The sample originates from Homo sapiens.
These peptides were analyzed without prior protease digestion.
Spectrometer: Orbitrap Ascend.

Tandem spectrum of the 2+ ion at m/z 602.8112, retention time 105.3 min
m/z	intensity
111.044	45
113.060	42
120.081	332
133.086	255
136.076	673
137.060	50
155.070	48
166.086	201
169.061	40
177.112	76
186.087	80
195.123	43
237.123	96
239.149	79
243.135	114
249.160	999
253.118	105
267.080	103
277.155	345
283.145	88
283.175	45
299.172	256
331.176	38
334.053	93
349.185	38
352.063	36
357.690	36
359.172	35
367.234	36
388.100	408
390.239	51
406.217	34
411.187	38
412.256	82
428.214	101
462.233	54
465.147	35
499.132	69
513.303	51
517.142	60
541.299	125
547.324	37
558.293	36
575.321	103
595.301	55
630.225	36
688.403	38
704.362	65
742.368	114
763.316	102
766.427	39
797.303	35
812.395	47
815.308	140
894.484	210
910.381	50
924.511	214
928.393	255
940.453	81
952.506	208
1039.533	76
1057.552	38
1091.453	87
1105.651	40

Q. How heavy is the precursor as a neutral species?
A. 1203.608 Da, where the mass equals 2 times (m/z − 1.00728).

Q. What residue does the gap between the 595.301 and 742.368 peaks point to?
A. The peaks are 147.067 apart, matching phenylalanine (F) with residue mass 147.068.

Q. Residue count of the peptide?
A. It contains 9 residues.

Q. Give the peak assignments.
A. 166.086 (y1 +F); 253.118 (y2 +S); 766.427 (y6); 894.484 (y7 +Q); 1057.552 (y8 +Y); 595.301 (b4); 742.368 (b5 +F); 952.506 (b7 +PL); 1039.533 (b8 +S); 283.145 (a2); 924.511 (a7); 120.081 (immonium F); 136.076 (immonium Y)

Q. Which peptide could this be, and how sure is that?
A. FYQRFPLSF
Conf.: high, 99%

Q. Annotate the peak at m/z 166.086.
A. m/z 166.086 represents y1, namely the last residue (F), charge 1+.